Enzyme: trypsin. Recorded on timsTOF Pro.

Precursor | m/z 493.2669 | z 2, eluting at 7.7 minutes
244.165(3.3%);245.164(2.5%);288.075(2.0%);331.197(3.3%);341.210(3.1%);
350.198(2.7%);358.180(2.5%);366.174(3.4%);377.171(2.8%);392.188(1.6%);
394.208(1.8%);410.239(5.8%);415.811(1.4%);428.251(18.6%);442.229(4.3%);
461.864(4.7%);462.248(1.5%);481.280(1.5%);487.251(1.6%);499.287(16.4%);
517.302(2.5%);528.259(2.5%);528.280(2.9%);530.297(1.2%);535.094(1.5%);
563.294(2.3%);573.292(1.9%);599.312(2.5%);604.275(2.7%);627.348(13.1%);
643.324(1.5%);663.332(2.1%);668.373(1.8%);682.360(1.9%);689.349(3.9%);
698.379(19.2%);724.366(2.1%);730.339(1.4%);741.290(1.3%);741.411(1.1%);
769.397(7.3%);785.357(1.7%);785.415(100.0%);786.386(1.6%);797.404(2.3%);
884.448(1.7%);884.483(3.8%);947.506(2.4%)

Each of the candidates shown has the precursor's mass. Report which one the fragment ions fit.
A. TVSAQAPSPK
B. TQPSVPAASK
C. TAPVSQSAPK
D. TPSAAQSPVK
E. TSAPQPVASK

Option A: TVSAQAPSPK.

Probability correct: 0.99
Fragment assignments: 244.165 [y2], 331.197 [y3], 410.239 [y4-H2O], 428.251 [y4], 481.280 [y5-H2O], 487.251 [b5], 499.287 [y5], 627.348 [y6], 698.379 [y7], 724.366 [b8-H2O], 785.415 [y8], 884.483 [y9]